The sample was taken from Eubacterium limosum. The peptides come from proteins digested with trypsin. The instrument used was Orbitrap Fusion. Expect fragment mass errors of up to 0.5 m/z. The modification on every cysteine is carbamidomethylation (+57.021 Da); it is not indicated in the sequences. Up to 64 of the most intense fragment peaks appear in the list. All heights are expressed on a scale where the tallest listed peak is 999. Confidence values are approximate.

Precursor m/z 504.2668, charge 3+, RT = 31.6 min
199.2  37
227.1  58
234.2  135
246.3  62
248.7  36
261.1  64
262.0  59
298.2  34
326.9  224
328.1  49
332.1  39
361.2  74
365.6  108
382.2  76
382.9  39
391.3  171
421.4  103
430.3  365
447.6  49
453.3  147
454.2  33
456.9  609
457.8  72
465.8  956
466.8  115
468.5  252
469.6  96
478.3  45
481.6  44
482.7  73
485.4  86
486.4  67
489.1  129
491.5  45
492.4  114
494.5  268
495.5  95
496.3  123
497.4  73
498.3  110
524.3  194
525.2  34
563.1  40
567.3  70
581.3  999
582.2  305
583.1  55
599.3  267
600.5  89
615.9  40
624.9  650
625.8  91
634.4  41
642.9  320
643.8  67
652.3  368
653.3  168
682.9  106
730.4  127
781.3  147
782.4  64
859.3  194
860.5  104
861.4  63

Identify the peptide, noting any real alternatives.
#1 LLTTGLMEAGYDVK (very strong)

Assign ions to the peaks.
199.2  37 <a_2+>
227.1  58 <b_2+>
234.2  135 <?>
246.3  62 <y_2+>
248.7  36 <?>
261.1  64 <?>
262.0  59 <?>
298.2  34 <?>
326.9  224 <y_6++>
328.1  49 <?>
332.1  39 <?>
361.2  74 <y_3+>
365.6  108 <b_7++>
382.2  76 <?>
382.9  39 <?>
391.3  171 <y_7++>
421.4  103 <b_8-H2O++>
430.3  365 <b_8++>
447.6  49 <?>
453.3  147 <?>
454.2  33 <?>
456.9  609 <y_8++>
457.8  72 <?>
465.8  956 <b_9++>
466.8  115 <?>
468.5  252 <?>
469.6  96 <?>
478.3  45 <?>
481.6  44 <?>
482.7  73 <?>
485.4  86 <b_10-H2O++>
486.4  67 <?>
489.1  129 <?>
491.5  45 <?>
492.4  114 <?>
494.5  268 <b_10++>
495.5  95 <?>
496.3  123 <?>
497.4  73 <?>
498.3  110 <precursor-H2O+++>
524.3  194 <y_4+>
525.2  34 <y_4+ isotope>
563.1  40 <?>
567.3  70 <?>
581.3  999 <y_5+>
582.2  305 <y_5+ isotope>
583.1  55 <?>
599.3  267 <b_6+>
600.5  89 <b_6+ isotope>
615.9  40 <?>
624.9  650 <?>
625.8  91 <?>
634.4  41 <?>
642.9  320 <y_12++>
643.8  67 <?>
652.3  368 <y_6+>
653.3  168 <y_6+ isotope>
682.9  106 <b_13++>
730.4  127 <b_7+>
781.3  147 <y_7+>
782.4  64 <y_7+ isotope>
859.3  194 <b_8+>
860.5  104 <b_8+ isotope>
861.4  63 <?>

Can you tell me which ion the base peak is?
For m/z 581.3, the assignment is y_5+: the last 5 residues (GYDVK), charge 1+.